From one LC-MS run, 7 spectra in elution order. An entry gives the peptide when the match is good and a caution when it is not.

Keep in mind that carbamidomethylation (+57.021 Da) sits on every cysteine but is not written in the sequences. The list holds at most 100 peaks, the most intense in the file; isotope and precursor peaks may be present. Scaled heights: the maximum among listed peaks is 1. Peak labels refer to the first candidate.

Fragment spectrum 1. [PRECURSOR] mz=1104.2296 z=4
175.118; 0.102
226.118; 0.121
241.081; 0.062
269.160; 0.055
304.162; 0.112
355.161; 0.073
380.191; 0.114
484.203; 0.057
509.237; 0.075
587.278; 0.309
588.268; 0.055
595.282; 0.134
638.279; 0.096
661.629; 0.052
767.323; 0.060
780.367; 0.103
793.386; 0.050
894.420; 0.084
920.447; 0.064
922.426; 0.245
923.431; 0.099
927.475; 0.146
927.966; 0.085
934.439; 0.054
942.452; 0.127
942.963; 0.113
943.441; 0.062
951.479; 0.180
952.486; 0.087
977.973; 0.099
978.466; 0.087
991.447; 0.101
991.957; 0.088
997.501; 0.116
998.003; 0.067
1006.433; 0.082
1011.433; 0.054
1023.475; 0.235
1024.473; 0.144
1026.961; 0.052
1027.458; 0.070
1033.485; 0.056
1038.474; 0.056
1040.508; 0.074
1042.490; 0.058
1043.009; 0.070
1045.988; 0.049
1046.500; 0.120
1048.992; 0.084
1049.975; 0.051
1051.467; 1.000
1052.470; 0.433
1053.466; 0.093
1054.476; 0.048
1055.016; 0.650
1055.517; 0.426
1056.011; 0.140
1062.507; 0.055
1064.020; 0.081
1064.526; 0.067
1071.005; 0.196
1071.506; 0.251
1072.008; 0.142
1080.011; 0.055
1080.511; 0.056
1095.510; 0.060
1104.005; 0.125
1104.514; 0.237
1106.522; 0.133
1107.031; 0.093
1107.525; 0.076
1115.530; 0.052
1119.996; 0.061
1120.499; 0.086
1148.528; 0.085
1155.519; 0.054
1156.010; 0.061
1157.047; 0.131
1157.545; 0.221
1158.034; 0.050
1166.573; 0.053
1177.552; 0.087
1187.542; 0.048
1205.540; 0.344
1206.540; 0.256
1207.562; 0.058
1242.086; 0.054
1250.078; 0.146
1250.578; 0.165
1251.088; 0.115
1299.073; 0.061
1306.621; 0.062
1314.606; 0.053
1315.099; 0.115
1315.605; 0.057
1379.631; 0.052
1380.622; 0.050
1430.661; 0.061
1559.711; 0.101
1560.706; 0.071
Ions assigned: y1 at 175.12, y2 at 304.16, y5 at 587.28, y8 at 1011.43, y17^2 at 991.45, y18^2 at 1026.96, y20^2 at 1120.00, y21^2 at 1155.52, y24^2 at 1299.07, b5 at 595.28, b7 at 793.39, b8 at 922.43, b9 at 1051.47, b10 at 1148.53, b11 at 1205.54, b13 at 1430.66, b14 at 1559.71, y9-H3PO4 at 1042.49, y17-H3PO4^2 at 942.45, y18-H3PO4^2 at 977.97, y20-H3PO4^2 at 1071.01, y21-H3PO4^2 at 1106.52, y22-H3PO4^2 at 1157.05, y24-H3PO4^2 at 1250.08, y25-H3PO4^2 at 1314.61, b11-H2O at 1187.54, a9 at 1023.48, a11 at 1177.55, int. PQ at 226.12, int. PQE at 355.16, int. PGPQ at 380.19, int. PQEE at 484.20, int. PGPQE at 509.24, int. PGPQEE at 638.28, b8 iso1 at 923.43, y18-H3PO4^2 iso1 at 978.47, a9 iso1 at 1024.47, y18^2 iso1 at 1027.46, b9 iso1 at 1052.47, b9 iso2 at 1053.47, b9 iso3 at 1054.48, y20-H3PO4^2 iso1 at 1071.51, y20-H3PO4^2 iso2 at 1072.01, y21-H3PO4^2 iso1 at 1107.03, y21-H3PO4^2 iso2 at 1107.53, y20^2 iso1 at 1120.50, y22-H3PO4^2 iso1 at 1157.55, b11 iso1 at 1206.54, y24-H3PO4^2 iso1 at 1250.58, y24-H3PO4^2 iso2 at 1251.09, y25-H3PO4^2 iso1 at 1315.10, y25-H3PO4^2 iso2 at 1315.61, b14 iso1 at 1560.71
Top hit: [-17.0265]-QTPERPTEEPGPQEEEGETAGEAPQVHHAATERTS[+79.9663]PGEER, probability 75%; or [-17.0265]-QTPERPTEEPGPQEEEGETAGEAPQVHHAATERT[+79.9663]SPGEER, probability 10%
Too few site-determining ions to place the modification firmly.

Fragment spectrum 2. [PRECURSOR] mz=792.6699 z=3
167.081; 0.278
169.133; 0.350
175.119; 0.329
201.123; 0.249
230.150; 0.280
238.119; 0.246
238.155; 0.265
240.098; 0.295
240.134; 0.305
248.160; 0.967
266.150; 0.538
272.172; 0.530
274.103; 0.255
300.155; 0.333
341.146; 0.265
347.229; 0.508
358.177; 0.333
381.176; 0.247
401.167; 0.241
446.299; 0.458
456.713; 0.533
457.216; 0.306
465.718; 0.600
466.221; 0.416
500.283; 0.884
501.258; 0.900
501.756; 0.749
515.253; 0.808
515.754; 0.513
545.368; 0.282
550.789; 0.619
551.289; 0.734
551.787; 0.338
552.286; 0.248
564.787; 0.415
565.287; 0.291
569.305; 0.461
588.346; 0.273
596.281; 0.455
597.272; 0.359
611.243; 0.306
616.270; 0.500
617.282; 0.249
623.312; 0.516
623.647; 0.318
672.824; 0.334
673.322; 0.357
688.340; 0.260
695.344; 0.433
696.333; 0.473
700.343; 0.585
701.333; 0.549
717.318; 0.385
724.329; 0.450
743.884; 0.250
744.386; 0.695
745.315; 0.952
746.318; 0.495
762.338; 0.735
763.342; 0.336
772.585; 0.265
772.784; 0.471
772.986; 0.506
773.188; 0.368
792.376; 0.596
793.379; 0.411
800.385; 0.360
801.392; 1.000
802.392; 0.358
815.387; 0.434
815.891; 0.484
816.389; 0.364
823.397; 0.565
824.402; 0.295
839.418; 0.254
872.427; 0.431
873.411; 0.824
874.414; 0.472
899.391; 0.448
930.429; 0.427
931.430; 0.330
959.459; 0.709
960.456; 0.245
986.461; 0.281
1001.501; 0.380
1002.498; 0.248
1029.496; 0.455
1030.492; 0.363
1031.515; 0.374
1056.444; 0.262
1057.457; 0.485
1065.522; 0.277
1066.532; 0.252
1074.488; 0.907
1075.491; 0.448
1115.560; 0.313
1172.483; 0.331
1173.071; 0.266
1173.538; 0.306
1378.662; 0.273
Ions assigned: y1 at 175.12, y4 at 500.28, y9 at 1057.46, y10 at 1172.48, b3 at 358.18, y5-H3PO4 at 569.31, y6-H3PO4 at 700.34, y7-H3PO4 at 801.39, y8-H3PO4 at 872.43, y9-H3PO4 at 959.46, y10-H3PO4 at 1074.49, y11-H3PO4 at 1173.54, b2-NH3 at 240.10, b3-NH3 at 341.15, b5-H2O at 596.28, b5-NH3 at 597.27, b6-H2O at 695.34, b6-NH3 at 696.33, b7-H2O at 823.40, int. DSA at 274.10, y7-H3PO4 iso1 at 802.39, b7-H2O iso1 at 824.40, y9-H3PO4 iso1 at 960.46, y10-H3PO4 iso1 at 1075.49
Top hit: QQTQQVQS[+79.9663]PVDSATMS[+79.9663]PVER, probability 99%
Formula: C90H152N28O41P2S
Calculated mass: 2374.9866 Da
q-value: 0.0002

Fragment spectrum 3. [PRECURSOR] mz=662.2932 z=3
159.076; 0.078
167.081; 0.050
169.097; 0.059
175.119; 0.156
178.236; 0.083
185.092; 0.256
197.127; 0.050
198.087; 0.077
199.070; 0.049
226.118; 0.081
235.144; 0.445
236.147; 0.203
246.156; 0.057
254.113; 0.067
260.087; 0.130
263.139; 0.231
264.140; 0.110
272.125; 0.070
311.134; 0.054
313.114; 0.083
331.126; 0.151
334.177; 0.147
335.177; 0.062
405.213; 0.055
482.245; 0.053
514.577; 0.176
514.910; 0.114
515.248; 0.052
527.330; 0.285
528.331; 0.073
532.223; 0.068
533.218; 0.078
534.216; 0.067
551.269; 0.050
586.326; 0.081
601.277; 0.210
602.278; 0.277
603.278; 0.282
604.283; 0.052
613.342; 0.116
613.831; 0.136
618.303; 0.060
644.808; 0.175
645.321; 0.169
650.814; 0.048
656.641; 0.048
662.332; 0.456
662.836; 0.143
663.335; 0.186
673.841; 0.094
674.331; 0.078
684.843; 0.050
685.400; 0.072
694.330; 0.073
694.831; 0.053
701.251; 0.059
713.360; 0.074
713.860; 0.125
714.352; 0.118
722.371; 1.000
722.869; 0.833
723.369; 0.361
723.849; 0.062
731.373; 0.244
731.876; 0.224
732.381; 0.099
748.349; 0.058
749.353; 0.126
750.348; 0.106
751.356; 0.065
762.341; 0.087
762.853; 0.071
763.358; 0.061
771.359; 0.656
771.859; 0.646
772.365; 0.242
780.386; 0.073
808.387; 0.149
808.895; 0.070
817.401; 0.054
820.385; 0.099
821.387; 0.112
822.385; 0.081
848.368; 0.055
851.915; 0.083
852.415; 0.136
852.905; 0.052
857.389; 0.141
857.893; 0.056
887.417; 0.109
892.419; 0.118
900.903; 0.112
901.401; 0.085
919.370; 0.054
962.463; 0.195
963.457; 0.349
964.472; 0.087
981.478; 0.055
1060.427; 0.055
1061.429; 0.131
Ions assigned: y1 at 175.12, y2 at 246.16, y5 at 527.33, y6 at 694.33, y11^2 at 650.81, y14^2 at 771.36, y16^2 at 857.39, y17^2 at 900.90, b2 at 185.09, b3 at 272.13, y13-H3PO4^2 at 673.84, y14-H3PO4^2 at 722.37, y14-H2O^2 at 762.34, y14-NH3^2 at 762.85, y16-H3PO4^2 at 808.39, y16-H2O^2 at 848.37, y17-H3PO4^2 at 851.92, y18-H3PO4^2 at 887.42, b2-H2O at 167.08, b3-H2O at 254.11, b4-H2O at 311.13, b17-H3PO4^2 at 821.39, int. SGD at 260.09, int. ASGD at 331.13, y5 iso1 at 528.33, y14-H3PO4^2 iso1 at 722.87, y14-H3PO4^2 iso2 at 723.37, y14-NH3^2 iso1 at 763.36, y14^2 iso1 at 771.86, y14^2 iso2 at 772.37, y16-H3PO4^2 iso1 at 808.90, y17-H3PO4^2 iso1 at 852.42, y16^2 iso1 at 857.89, y17^2 iso1 at 901.40
Top hit: [+42.0106]-AASGDPGSAESYRS[+79.9663]PLAAR, probability 85%
Formula: C79H126N25O33P
Calculated mass: 1983.8687 Da
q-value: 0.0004

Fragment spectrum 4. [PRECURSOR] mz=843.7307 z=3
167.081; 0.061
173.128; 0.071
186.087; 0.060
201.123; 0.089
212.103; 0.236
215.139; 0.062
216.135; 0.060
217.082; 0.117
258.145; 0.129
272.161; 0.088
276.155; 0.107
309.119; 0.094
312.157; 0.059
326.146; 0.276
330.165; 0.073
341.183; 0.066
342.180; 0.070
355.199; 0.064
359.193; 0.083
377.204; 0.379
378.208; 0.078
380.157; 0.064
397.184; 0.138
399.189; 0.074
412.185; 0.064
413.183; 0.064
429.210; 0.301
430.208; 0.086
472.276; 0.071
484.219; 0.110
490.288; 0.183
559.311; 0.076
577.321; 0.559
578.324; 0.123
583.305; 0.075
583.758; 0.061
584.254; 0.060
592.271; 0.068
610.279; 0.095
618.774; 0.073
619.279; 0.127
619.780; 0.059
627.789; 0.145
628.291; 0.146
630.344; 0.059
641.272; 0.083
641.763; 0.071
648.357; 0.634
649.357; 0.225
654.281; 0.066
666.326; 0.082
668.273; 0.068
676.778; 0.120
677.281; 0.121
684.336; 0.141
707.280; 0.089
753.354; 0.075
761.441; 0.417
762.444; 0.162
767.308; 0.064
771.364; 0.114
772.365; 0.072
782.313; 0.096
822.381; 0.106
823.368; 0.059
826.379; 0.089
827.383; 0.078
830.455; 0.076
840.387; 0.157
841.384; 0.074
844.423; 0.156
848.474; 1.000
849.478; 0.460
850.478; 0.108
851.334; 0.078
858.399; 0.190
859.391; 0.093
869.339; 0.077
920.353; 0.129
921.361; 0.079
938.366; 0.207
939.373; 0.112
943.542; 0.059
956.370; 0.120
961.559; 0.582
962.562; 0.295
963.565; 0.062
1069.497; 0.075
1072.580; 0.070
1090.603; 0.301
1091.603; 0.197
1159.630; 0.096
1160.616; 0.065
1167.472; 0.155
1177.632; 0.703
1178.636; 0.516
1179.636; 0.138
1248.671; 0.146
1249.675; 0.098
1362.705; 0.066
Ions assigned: y2 at 276.16, y3 at 377.20, y4 at 490.29, y5 at 577.32, y6 at 648.36, y7 at 761.44, y8 at 848.47, y9 at 961.56, y10 at 1090.60, y11 at 1177.63, y12 at 1248.67, y13 at 1362.71, b8 at 782.31, b9 at 869.34, b10 at 956.37, b12 at 1167.47, b14^2 at 676.78, y2-H2O at 258.15, y3-H2O at 359.19, y4-H2O at 472.28, y5-H2O at 559.31, y6-H2O at 630.34, y9-H2O at 943.54, y11-H2O at 1159.63, y11-NH3 at 1160.62, b4-H2O at 342.18, b5-H3PO4 at 429.21, b7-H2O at 707.28, b8-H3PO4 at 684.34, b9-H3PO4 at 771.36, b9-H2O at 851.33, b10-H3PO4 at 858.40, b10-H2O at 938.37, b12-H3PO4 at 1069.50, b13-H3PO4^2 at 592.27, b14-H3PO4^2 at 627.79, int. LS-CO at 173.13, int. NA at 186.09, int. LS at 201.12, int. PN at 212.10, int. LT at 215.14, int. SK at 216.14, int. SE at 217.08, int. SLA at 272.16, int. SEL-H2O at 312.16, int. PNN at 326.15, int. SEL at 330.17, int. PNNA at 397.18, int. PNNAS at 484.22, y3 iso1 at 378.21, y5 iso1 at 578.32, b14-H3PO4^2 iso1 at 628.29, y6 iso1 at 649.36, b14^2 iso1 at 677.28, y7 iso1 at 762.44, b9-H3PO4 iso1 at 772.37, y8 iso1 at 849.48, y8 iso2 at 850.48, b10-H2O iso1 at 939.37, y9 iso1 at 962.56, y9 iso2 at 963.57, y10 iso1 at 1091.60, y11 iso1 at 1178.64, y11 iso2 at 1179.64, y12 iso1 at 1249.68
Top hit: SSKGS[+79.9663]PTGSSPNNASELSLASLTEK, probability 90%; or SS[+79.9663]KGSPTGSSPNNASELSLASLTEK, probability 5%
Too few site-determining ions to place the modification firmly.
Formula: C100H170N29O45P
Calculated mass: 2528.1643 Da
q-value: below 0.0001

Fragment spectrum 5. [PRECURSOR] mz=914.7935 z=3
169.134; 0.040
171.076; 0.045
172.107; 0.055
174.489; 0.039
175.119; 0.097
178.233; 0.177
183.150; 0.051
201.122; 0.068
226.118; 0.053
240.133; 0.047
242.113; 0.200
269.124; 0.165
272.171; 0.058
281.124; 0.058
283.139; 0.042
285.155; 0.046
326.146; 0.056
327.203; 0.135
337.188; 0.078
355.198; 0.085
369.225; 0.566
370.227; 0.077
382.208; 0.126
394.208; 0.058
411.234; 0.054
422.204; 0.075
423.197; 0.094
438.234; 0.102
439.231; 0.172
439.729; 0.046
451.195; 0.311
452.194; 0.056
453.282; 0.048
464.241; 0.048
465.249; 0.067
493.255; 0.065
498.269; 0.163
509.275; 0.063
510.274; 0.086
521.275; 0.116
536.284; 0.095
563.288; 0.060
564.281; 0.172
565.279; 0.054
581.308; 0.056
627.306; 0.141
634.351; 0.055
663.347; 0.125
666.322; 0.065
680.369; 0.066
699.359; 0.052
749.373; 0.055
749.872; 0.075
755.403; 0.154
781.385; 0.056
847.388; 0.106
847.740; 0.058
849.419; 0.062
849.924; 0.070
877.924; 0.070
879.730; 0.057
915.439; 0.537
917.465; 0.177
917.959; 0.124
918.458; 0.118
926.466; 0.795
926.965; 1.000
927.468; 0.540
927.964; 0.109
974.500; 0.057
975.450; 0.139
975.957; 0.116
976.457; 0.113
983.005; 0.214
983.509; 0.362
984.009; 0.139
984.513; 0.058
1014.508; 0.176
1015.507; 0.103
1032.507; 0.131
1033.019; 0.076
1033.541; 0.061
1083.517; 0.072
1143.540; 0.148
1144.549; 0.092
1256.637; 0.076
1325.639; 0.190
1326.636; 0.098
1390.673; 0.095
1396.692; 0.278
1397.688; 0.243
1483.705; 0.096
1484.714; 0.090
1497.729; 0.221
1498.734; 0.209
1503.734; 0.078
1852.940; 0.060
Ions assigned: y1 at 175.12, y2 at 272.17, y3 at 369.23, y4 at 498.27, y5 at 627.31, y6 at 755.40, y8 at 1014.51, y9 at 1143.54, y10 at 1256.64, y17^2 at 975.45, b7 at 581.31, b8 at 680.37, y11-H3PO4 at 1325.64, y12-H3PO4 at 1396.69, y13-H3PO4 at 1497.73, y13-H3PO4^2 at 749.37, y15-H3PO4^2 at 849.42, y16-H3PO4^2 at 877.92, y17-H3PO4^2 at 926.47, y18-H3PO4^2 at 983.01, b6-NH3 at 451.20, b7-H2O at 563.29, b7-NH3 at 564.28, b8-NH3 at 663.35, a3 at 172.11, int. SL at 201.12, int. AGP at 226.12, int. PGS at 242.11, int. PGN at 269.12, int. AGPG at 283.14, int. GNL at 285.16, int. GPGN at 326.15, int. NLV at 327.20, int. LPGS at 355.20, int. PGNL at 382.21, y3 iso1 at 370.23, b6-NH3 iso1 at 452.19, b7-NH3 iso1 at 565.28, y13-H3PO4^2 iso1 at 749.87, y15-H3PO4^2 iso1 at 849.92, y17-H3PO4^2 iso1 at 926.97, y17-H3PO4^2 iso2 at 927.47, y17-H3PO4^2 iso3 at 927.96, y17^2 iso1 at 975.96, y17^2 iso2 at 976.46, y18-H3PO4^2 iso1 at 983.51, y18-H3PO4^2 iso2 at 984.01, y18-H3PO4^2 iso3 at 984.51, y8 iso1 at 1015.51, y9 iso1 at 1144.55, y11-H3PO4 iso1 at 1326.64, y12-H3PO4 iso1 at 1397.69, y13-H3PO4 iso1 at 1498.73
Top hit: AAGPGNLVLPGSLTAS[+79.9663]LECVKEEPPR, probability 95%
Formula: C115H193N32O41PS
Calculated mass: 2741.3459 Da

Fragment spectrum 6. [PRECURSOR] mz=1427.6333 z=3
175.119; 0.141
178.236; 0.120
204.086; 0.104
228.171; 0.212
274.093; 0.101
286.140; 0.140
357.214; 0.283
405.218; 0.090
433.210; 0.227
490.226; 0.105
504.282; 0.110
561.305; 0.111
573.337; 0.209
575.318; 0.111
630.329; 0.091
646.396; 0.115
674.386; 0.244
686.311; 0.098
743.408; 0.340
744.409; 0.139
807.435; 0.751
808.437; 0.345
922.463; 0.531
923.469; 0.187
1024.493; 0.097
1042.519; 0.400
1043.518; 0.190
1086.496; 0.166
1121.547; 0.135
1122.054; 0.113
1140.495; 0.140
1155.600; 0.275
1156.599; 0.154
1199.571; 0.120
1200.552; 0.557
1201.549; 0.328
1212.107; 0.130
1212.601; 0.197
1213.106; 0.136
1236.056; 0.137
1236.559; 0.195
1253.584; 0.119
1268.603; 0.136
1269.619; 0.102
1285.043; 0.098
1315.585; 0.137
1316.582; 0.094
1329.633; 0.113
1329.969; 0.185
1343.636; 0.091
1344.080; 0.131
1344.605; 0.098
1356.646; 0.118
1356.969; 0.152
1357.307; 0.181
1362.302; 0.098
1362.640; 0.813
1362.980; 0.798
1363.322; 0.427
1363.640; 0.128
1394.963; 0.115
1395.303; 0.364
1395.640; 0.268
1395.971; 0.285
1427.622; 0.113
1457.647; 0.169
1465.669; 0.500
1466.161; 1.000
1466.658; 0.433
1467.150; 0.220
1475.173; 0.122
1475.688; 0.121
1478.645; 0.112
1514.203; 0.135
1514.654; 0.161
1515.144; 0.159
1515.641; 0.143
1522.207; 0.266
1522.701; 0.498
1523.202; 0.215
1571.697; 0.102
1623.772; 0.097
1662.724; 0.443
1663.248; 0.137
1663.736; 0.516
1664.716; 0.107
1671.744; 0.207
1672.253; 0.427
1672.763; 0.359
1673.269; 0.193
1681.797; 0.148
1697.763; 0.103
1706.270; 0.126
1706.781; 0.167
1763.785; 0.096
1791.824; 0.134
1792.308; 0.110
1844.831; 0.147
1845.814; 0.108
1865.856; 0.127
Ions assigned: y1 at 175.12, y5 at 573.34, y7 at 807.44, y8 at 922.46, y10 at 1200.55, y11 at 1315.59, y12 at 1478.65, y14 at 1662.72, y23^2 at 1285.04, y27^2 at 1514.65, b2 at 228.17, b3 at 357.21, b4 at 504.28, b5 at 561.31, b6 at 674.39, b10 at 1140.50, b11 at 1253.58, y16-H3PO4 at 1844.83, y23-H3PO4^2 at 1236.06, y27-H3PO4^2 at 1465.67, y28-H3PO4^2 at 1522.21, y31-H3PO4^2 at 1671.74, b7-H3PO4 at 743.41, b10-H3PO4 at 1042.52, b11-H3PO4 at 1155.60, b18-H2O at 1865.86, a6 at 646.40, precursor-H3PO4^3 at 1394.96, precursor^3 at 1427.62, b7-H3PO4 iso1 at 744.41, y7 iso1 at 808.44, y8 iso1 at 923.47, b10-H3PO4 iso1 at 1043.52, b11-H3PO4 iso1 at 1156.60, y10 iso1 at 1201.55, y23-H3PO4^2 iso1 at 1236.56, y11 iso1 at 1316.58, precursor-H3PO4^3 iso1 at 1395.30, precursor-H3PO4^3 iso2 at 1395.64, precursor-H3PO4^3 iso3 at 1395.97, y27-H3PO4^2 iso1 at 1466.16, y27-H3PO4^2 iso2 at 1466.66, y27-H3PO4^2 iso3 at 1467.15, y27^2 iso1 at 1515.14, y27^2 iso2 at 1515.64, y28-H3PO4^2 iso1 at 1522.70, y28-H3PO4^2 iso2 at 1523.20, y14 iso1 at 1663.74, y31-H3PO4^2 iso1 at 1672.25, y31-H3PO4^2 iso2 at 1672.76, y31-H3PO4^2 iso3 at 1673.27
Top hit: VKEFGIS[+79.9663]PSDIPFSQGGGSRPDLS[+79.9663]PSYDYDDFSPSITR, probability 95%
Formula: C183H272N46O69P2
Calculated mass: 4279.8664 Da

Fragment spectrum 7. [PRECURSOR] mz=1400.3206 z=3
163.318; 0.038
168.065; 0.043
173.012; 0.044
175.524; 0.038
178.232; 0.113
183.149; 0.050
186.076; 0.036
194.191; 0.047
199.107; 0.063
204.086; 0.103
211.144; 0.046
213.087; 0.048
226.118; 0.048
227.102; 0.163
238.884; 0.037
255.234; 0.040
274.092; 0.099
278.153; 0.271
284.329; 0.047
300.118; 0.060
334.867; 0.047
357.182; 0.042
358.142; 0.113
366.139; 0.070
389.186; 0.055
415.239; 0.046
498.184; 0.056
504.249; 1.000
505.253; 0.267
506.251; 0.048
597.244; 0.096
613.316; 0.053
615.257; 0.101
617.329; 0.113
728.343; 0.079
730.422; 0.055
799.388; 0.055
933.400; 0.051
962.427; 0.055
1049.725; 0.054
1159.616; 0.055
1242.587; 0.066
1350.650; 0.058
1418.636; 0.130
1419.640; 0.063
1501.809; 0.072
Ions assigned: y2 at 278.15, y4 at 504.25, y5 at 617.33, y6 at 730.42, y10 at 1159.62, b2 at 213.09, b3 at 300.12, b6 at 615.26, b7 at 728.34, b8 at 799.39, y3-H2O at 389.19, b5-H2O at 498.18, b6-H2O at 597.24, int. IP-CO at 183.15, int. PE-CO at 199.11, int. IP at 211.14, int. PQ at 226.12, int. PE at 227.10, int. PEM at 358.14, int. MGLL at 415.24, int. PSDTVL at 613.32, y4 iso1 at 505.25
Top hit: DPSDTVLASPQEQGEGLSSTAGSSELSELS[+79.9663]QMGLLIPEMK, probability 35%; or DPSDTVLAS[+79.9663]PQEQGEGLSSTAGSSELSELSQMGLLIPEMK, probability 20%; or DPSDTVLASPQEQGEGLSSTAGSSELS[+79.9663]ELSQMGLLIPEMK, probability 15%
Too few site-determining ions to place the modification firmly.

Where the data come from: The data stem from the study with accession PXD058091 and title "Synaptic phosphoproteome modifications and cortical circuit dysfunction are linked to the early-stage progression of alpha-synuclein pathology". The sample originates from Mus musculus. Sample details: strain: C57; material: sensorimotor cortex homogenate; treatment: alpha-synuclein preformed fibrils; time: 3 months post-injection; extract: phosphopeptide enrichment (PolyMAC). The sample was digested using trypsin. Fragment spectra were generated by HCD and measured on Orbitrap Fusion Lumos.